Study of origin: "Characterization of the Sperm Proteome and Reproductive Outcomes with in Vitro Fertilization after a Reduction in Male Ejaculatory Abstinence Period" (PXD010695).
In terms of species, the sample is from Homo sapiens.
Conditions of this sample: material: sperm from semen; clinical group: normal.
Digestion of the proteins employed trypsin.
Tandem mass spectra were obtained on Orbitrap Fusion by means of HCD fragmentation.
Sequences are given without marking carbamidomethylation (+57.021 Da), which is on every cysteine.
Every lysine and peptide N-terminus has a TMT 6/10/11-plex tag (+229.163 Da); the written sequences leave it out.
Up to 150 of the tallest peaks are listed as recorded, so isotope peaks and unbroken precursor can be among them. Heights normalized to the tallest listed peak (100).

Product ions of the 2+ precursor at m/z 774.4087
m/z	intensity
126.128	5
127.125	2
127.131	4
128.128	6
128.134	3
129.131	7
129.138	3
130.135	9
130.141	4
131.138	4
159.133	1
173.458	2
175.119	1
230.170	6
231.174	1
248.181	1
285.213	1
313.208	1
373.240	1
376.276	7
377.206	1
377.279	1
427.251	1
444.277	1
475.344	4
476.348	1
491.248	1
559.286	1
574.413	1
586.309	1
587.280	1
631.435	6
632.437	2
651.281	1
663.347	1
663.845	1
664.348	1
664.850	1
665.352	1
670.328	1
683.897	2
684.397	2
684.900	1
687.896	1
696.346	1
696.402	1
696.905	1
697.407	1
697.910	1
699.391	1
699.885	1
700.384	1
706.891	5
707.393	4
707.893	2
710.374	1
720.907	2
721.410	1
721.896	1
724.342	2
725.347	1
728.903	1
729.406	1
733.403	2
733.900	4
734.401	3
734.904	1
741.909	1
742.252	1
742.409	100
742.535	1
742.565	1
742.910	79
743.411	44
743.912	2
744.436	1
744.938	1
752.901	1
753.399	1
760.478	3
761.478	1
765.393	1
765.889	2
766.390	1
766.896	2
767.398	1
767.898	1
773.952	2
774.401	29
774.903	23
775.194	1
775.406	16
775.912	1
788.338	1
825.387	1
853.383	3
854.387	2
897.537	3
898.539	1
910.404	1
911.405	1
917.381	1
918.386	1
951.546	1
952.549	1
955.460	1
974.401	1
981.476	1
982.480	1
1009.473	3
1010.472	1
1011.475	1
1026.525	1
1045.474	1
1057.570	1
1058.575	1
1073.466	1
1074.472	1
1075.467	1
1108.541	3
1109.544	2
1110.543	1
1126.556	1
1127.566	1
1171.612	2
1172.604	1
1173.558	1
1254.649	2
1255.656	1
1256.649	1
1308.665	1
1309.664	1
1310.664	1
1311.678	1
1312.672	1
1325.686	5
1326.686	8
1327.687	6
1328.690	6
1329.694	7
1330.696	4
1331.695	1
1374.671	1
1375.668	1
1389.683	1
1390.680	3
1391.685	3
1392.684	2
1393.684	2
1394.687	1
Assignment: M(+15.99)NCHEGVVK
Confidence: 90%
Mods: oxidation on M1
Chemical formula: C59[13C]8H112N16[15N]2O19S2
Calculated monoisotopic mass: 1546.8002 Da
Precursor error: +1.7 ppm
Share of listed intensity explained: 64%
Bonds covered: 8 of 8
From protein: Ribonuclease 4 (RNASE4, P34096)
Location: 97-105
Organism: Homo sapiens
Observed mass: 1546.803 Da
Stretches of unproven order: none
Ion assignments:
376.276: y1
475.344: y2
574.413: y3
631.435: y4
760.478: y5
897.537: y6
1057.570: y7
1171.612: y8
586.309: y8^2
377.206: b1
491.248: b2
651.281: b3
788.338: b4
917.381: b5
974.401: b6
1073.466: b7
427.251: b2-CH4SO
587.280: b3-CH4SO
724.342: b4-CH4SO
853.383: b5-CH4SO
910.404: b6-CH4SO
1009.473: b7-CH4SO
1108.541: b8-CH4SO
1045.474: a7
742.409: precursor-CH4SO^2
765.889: precursor-NH3^2
230.170: intact tag
126.128: reporter
127.125: reporter
127.131: reporter
128.128: reporter
128.134: reporter
129.131: reporter
129.138: reporter
130.135: reporter
130.141: reporter
131.138: reporter
231.174: intact tag iso1
377.279: y1 iso1
476.348: y2 iso1
632.437: y4 iso1
725.347: b4-CH4SO iso1
742.910: precursor-CH4SO^2 iso1
743.411: precursor-CH4SO^2 iso2
743.912: precursor-CH4SO^2 iso3
761.478: y5 iso1
766.390: precursor-NH3^2 iso1
854.387: b5-CH4SO iso1
898.539: y6 iso1
911.405: b6-CH4SO iso1
918.386: b5 iso1
1010.472: b7-CH4SO iso1
1011.475: b7-CH4SO iso2
1058.575: y7 iso1
1074.472: b7 iso1
1075.467: b7 iso2
1109.544: b8-CH4SO iso1
1110.543: b8-CH4SO iso2